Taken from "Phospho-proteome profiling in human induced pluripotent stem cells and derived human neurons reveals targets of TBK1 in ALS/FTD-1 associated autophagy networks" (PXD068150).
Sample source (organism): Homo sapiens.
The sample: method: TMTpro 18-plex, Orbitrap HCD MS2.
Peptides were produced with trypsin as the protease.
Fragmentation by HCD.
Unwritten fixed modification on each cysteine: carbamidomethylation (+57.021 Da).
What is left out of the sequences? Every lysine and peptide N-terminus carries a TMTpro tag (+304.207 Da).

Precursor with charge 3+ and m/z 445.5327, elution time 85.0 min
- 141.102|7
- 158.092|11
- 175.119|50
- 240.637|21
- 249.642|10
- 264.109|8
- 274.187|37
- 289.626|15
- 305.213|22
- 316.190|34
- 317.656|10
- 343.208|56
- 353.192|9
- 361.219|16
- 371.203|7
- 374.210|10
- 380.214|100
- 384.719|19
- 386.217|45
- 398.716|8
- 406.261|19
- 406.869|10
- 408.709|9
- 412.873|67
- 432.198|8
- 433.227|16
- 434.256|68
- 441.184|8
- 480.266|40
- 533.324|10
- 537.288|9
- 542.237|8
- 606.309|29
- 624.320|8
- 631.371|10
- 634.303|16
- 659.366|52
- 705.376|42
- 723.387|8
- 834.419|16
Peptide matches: {"EVS[Phospho]GHS[Phospho]VR": "99%"}
PTMs: phosphorylation on S3 and phosphorylation on S6; Cleavages seen: 6 of 7; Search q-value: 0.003; Source protein: SAFB-like transcription modulator (SLTM, Q9NWH9); Residues: 907-914; Protein's organism: Homo sapiens; Precursor neutral mass: 1333.576 Da; Order not shown by the fragments: S3-G4
Ion assignments:
ion	m/z
y1 +R	175.12
y2 +V	274.19
y3 +S[Phospho]	441.18
y4^2 +H	289.63
b1 +E	434.26
b2 +V	533.32
y1-17	158.09
y3-98	343.21
y4-98	480.27
y4-98^2	240.64
y5-98	537.29
b4-98	659.37
b5-98^2	398.72
a1	406.26
parent-98^3	412.87
tag ion	305.21